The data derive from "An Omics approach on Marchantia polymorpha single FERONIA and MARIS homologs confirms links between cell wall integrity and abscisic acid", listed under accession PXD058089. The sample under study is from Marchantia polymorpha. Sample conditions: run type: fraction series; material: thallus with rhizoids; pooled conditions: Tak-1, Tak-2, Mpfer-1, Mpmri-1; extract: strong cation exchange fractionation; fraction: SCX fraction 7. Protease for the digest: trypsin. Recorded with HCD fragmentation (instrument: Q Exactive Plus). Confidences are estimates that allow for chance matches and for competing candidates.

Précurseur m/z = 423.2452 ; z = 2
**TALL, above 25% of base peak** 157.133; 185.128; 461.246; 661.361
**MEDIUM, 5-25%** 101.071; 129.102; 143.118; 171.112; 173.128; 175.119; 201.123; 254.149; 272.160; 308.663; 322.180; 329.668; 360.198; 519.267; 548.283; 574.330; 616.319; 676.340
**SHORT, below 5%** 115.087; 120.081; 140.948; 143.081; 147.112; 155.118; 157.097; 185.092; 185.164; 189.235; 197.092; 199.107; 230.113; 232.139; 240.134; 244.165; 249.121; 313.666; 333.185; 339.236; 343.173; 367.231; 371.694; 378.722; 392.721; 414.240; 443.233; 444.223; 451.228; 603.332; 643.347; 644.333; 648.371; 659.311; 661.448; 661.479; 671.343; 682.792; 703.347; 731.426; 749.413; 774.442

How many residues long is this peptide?
It contains 8 residues.

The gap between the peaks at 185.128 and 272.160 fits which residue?
A residue mass of 87.032, that of serine (S), matches the observed gap of 87.032.

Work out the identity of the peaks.
175.119	y1
232.139	y2
360.198	y3
461.246	y4
574.330	y5
661.361	y6
774.442	y7
185.128	b2
272.160	b3
343.173	y3-NH3
443.233	y4-H2O
444.223	y4-NH3
643.347	y6-H2O
644.333	y6-NH3
322.180	y6-H2O++
378.722	y7-H2O++
254.149	b3-H2O
367.231	b4-H2O
157.133	a2
244.165	a3
414.240	parent-H2O++
173.128	int(LS-CO)
201.123	int(LS)
230.113	int(TQ)
101.071	imm(Q)

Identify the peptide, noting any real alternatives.
ALSITQGR - 0.99

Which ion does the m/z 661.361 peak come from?
m/z 661.361, ion y6, the last 6 residues (SITQGR), charge 1+.

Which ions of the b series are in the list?
b2 and b3.

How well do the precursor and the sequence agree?
The computed m/z is 423.2456; the error is therefore -1.0 ppm.

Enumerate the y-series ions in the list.
y1, y2, y3, y4, y5, y6 and y7.